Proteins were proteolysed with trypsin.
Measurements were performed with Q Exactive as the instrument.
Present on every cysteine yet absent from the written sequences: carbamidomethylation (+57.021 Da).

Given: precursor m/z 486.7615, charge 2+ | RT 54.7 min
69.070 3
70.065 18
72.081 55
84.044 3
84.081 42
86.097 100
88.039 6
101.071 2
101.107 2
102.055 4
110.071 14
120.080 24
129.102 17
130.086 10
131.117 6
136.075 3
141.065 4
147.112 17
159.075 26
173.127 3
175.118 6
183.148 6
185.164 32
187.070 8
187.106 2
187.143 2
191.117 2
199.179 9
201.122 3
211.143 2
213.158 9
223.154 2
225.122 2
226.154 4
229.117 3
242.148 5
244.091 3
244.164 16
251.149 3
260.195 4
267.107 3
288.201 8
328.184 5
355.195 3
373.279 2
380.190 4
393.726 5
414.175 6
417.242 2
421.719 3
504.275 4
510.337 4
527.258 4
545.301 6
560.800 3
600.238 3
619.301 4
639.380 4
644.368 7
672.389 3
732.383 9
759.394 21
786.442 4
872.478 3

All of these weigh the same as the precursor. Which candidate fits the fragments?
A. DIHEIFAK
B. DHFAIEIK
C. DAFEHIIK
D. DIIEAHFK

DAFEHIIK, option C. Match counts for b and y ions: 2 for A, 2 for B, 9 for C and 2 for D.

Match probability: 0.99
Peak annotations:
immonium L/I	86.097
immonium K-NH3	84.081
a2	159.075
immonium F	120.080
y1-H2O	129.102
y1	147.112
immonium H	110.071
y1-NH3	130.086
b2	187.070
internal FEH	414.175
a1	88.039
y6++	393.726
y2	260.195
internal FEHI	527.258
y4	510.337
internal EHI	380.190
y6	786.442
immonium E	102.055
y5	639.380
b5	600.238
immonium E-H2O	84.044
immonium K	101.107
y3	373.279